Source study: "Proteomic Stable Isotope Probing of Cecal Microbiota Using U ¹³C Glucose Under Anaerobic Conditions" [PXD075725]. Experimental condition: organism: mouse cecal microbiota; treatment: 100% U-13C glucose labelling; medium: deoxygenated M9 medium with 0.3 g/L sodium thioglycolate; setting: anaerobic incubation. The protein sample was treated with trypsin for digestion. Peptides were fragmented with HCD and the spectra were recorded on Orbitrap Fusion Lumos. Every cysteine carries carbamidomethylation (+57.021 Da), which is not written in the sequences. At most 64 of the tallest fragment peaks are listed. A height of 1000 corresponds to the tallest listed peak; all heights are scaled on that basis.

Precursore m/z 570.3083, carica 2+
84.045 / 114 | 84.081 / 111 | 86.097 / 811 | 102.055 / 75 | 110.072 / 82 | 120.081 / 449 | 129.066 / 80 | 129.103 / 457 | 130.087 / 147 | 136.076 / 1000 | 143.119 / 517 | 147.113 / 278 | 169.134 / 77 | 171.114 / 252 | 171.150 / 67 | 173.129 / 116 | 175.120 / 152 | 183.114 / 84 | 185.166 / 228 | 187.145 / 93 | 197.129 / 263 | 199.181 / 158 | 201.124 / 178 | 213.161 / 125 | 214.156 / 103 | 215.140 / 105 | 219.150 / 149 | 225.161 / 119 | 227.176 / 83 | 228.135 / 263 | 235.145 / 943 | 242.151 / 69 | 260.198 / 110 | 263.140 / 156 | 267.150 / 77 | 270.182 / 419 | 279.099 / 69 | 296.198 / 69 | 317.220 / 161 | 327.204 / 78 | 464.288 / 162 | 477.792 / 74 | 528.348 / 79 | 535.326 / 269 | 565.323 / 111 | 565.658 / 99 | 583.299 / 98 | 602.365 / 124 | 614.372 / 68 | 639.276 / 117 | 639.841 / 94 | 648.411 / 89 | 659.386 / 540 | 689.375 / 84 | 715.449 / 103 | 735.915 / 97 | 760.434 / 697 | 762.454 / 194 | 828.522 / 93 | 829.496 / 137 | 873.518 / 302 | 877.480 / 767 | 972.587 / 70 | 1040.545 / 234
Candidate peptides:
1. VYDNIAFGLK: firm, 99%
Chemical formula: C54H82N12O15 | Calculated monoisotopic mass: 1138.6023 Da | Mass error: -0.2 ppm | Explained intensity: 55% | Backbone bonds with an ion: 9 of 9 | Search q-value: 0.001 | Measured neutral mass: 1138.602 Da | Peptide ends: one end was not made by the enzyme | Order not fixed by the main ion series: none
Ions assigned: y(1) (147.113) | y(2) (260.198) | y(3) (317.220) | y(4) (464.288) | y(5) (535.326) | y(6) (648.411) | y(7) (762.454) | y(8) (877.480) | y(9) (1040.545) | b(2) (263.140) | y(1)-H2O (129.103) | y(1)-NH3 (130.087) | a(2) (235.145) | int. GL-CO (143.119) | int. GL (171.114) | int. NI (228.135) | int. YD (279.099) | imm K-NH3 (84.081) | imm L/I (86.097) | imm F (120.081) | imm Y (136.076)